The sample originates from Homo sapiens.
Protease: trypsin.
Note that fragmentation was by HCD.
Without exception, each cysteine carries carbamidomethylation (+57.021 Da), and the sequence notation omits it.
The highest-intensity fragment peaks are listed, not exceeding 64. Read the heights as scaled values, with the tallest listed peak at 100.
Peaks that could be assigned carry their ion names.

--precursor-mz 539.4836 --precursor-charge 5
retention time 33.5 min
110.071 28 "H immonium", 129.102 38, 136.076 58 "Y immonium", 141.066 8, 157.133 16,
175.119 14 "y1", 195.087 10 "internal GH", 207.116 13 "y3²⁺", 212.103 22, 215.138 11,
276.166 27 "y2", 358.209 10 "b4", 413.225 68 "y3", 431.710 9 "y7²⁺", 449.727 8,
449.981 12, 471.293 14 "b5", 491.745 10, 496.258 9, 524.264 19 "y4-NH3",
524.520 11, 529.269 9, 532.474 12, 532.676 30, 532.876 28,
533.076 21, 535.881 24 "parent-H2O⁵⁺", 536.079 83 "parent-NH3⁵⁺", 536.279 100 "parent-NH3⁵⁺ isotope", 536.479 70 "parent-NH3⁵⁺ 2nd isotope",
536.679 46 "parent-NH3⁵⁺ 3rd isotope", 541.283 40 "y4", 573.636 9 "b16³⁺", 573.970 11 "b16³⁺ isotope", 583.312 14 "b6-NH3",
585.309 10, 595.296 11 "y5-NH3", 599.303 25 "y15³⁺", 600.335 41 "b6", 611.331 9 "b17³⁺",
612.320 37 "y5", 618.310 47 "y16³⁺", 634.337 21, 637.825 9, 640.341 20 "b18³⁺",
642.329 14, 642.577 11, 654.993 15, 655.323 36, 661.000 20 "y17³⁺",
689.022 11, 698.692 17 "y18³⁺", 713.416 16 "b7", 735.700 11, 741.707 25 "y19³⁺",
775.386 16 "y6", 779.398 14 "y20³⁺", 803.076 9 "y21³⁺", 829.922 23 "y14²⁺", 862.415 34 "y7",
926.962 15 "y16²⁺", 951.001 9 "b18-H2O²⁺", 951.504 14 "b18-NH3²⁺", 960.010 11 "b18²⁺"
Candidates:
1) KGTAIELQGHNDRVQALSYAQHTR - very high
Formula: C114H185N39O37 | Theoretical neutral mass: 2692.3794 Da | Mass error: +0.8 ppm | Intensity explained: 74% | Bonds covered: 16 of 23 | From protein: WD repeat and FYVE domain-containing protein 2 (WDFY2, Q96P53) | Order not shown by the fragments: K1-T3, N11-A16